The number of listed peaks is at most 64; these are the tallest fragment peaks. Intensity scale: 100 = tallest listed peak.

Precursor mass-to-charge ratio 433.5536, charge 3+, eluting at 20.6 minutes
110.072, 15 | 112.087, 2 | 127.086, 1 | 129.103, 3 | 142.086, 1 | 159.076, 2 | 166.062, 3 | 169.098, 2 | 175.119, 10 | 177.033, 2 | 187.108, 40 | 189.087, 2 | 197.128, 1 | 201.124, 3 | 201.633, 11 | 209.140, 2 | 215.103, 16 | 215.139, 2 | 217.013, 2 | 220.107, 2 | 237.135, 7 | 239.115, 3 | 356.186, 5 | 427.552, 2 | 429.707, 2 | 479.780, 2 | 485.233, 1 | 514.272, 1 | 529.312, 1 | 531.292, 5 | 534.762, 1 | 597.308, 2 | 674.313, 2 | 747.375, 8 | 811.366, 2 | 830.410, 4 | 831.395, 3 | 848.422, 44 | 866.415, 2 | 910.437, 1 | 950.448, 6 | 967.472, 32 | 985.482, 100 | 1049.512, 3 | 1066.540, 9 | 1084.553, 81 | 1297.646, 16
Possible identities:
#1 DVVHTSEEARR (confidence 99%)
Mods: none
Formula: C52H87N19O20
Calculated mass: 1297.6375 Da
Share of listed intensity explained: 84%
Bond coverage: 6 of 10
Protein match: Exportin-T (XPOT, O43592)
Organism: Homo sapiens
Neutral mass: 1297.639 Da
Stretches of unproven order: D1-V2, S6-E8, A9-R10
Fragment annotation: 175.119 = y1 +R | 201.633 = y3++ +AR | 747.375 = y6 +SEE | 848.422 = y7 +T | 985.482 = y8 +H | 1084.553 = y9 +V | 215.103 = b2 +DV | 514.272 = y4-NH3 | 830.410 = y7-H2O | 831.395 = y7-NH3 | 967.472 = y8-H2O | 1066.540 = y9-H2O | 187.108 = a2 | 427.552 = parent-H2O+++ | 189.087 = internal TS | 209.140 = internal VH-CO | 237.135 = internal VH | 239.115 = internal HT | 110.072 = imm(H) | 112.087 = imm(R-NH3)

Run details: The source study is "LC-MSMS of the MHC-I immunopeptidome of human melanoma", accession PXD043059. The biological material was derived from Homo sapiens. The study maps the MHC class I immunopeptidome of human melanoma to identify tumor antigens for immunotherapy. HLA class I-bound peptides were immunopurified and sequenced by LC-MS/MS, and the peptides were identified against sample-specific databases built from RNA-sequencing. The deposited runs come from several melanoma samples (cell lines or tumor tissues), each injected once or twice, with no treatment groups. Recorded for this sample: extract: MHC class I immunoprecipitated peptides. Sample preparation did not include digestion with a protease. The measurements were made on orbitrap.